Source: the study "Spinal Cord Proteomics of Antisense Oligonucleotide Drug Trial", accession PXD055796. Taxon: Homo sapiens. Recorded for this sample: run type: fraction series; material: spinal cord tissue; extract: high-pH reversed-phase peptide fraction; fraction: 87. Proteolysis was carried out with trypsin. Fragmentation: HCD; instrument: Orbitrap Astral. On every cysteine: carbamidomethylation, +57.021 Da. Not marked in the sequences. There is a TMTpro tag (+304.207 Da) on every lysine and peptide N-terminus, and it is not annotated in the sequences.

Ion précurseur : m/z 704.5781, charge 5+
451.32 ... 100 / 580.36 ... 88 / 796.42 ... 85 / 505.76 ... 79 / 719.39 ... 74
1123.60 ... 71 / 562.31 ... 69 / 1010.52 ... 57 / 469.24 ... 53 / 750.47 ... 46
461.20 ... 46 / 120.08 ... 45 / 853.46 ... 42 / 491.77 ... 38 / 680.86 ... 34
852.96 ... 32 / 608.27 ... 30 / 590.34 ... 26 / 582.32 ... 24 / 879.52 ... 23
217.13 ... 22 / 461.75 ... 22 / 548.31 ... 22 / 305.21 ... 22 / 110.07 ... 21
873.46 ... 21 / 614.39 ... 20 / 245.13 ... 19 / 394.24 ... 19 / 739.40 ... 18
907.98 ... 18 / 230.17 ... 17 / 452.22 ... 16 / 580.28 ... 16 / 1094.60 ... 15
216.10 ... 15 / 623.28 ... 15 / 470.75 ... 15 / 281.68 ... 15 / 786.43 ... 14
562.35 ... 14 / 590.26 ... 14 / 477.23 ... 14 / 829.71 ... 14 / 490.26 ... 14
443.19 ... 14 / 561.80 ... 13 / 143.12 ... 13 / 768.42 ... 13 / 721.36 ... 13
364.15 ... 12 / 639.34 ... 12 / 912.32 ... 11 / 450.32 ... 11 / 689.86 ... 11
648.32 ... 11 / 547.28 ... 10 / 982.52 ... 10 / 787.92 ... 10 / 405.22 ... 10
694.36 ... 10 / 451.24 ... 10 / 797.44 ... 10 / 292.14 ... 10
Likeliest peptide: DGIEPGHIPGTVNIPFTDFLSQEGLEK - 0.99
Monoisotopic mass: 3517.8590 Da
Share of listed intensity explained: 77%
Bonds covered: 15 of 26
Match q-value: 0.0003
Protein match: 3-mercaptopyruvate sulfurtransferase (MPST, P25325)
Protein positions: 198-224
Residues whose order the peaks leave open: D1-I3, P5-G6, P9-G10, P15-L20, S21-Q22, G24-L25
Ions assigned: 110.07 [imm(H)] | 120.08 [imm(F)] | 216.10 [int(SQ)] | 217.13 [int(PF-CO)] | 245.13 [int(PF)] | 281.68 [y2-H2O²⁺] | 292.14 [int(PGH)] | 305.21 [cleaved tag] | 364.15 [int(FTD)] | 405.22 [int(PGHI)] | 451.32 [y1] | 461.20 [int(PFTD)] | 469.24 [int(PGTVN)] | 477.23 [int(TDFL)] | 505.76 [b7²⁺] | 562.31 [b8²⁺] | 562.35 [a3] | 580.36 [y2] | 582.32 [int(PGTVNI)] | 590.34 [b3] | 608.27 [int(PFTDF)] | 639.34 [b10²⁺] | 680.86 [b11-H2O²⁺] | 689.86 [b11²⁺] | 719.39 [b4] | 721.36 [int(PFTDFL)] | 739.40 [b12²⁺] | 750.47 [y4] | 796.42 [b13²⁺] | 852.96 [b14²⁺] | 853.46 [b14²⁺+i] | 873.46 [b6] | 879.52 [y5] | 907.98 [y13²⁺] | 982.52 [a7] | 1010.52 [b7] | 1094.60 [y7] | 1123.60 [b8]